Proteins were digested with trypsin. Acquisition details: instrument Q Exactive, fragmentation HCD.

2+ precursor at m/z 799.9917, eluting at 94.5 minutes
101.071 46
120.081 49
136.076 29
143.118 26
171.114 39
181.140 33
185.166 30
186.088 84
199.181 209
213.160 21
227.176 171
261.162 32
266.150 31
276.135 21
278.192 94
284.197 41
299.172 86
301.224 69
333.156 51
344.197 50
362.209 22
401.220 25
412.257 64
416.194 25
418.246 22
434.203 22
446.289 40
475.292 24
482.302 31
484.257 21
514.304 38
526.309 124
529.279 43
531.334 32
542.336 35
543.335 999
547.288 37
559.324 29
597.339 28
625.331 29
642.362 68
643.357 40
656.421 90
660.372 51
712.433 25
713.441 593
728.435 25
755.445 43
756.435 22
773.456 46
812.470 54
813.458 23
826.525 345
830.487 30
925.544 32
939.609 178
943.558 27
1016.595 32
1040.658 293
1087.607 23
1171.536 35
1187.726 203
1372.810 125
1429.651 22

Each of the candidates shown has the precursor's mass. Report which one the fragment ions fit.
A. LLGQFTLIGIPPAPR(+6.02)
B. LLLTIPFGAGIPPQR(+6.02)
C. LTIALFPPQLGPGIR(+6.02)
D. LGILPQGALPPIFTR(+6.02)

LLGQFTLIGIPPAPR(+6.02) (A). Totals of matched b and y ions: 17 for A, 3 for B, 1 for C and 4 for D.

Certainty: 0.99
Assigned peaks:
- 181.140: y1
- 278.192: y2
- 543.335: y5
- 656.421: y6
- 713.441: y7
- 826.525: y8
- 939.609: y9
- 1040.658: y10
- 1187.726: y11
- 1372.810: y13
- 227.176: b2
- 284.197: b3
- 412.257: b4
- 559.324: b5
- 660.372: b6
- 773.456: b7
- 943.558: b9
- 261.162: y2-NH3
- 526.309: y5-NH3
- 642.362: b6-H2O
- 755.445: b7-H2O
- 756.435: b7-NH3
- 925.544: b9-H2O
- 199.181: a2
- 531.334: a5
- 143.118: internal-LG-CO
- 171.114: internal-LG
- 186.088: internal-GQ
- 266.150: internal-PPA
- 276.135: internal-QF
- 299.172: internal-LGQ
- 333.156: internal-GQF
- 344.197: internal-FTL-H2O
- 362.209: internal-FTL
- 434.203: internal-GQFT
- 475.292: internal-FTLI
- 101.071: immonium Q
- 120.081: immonium F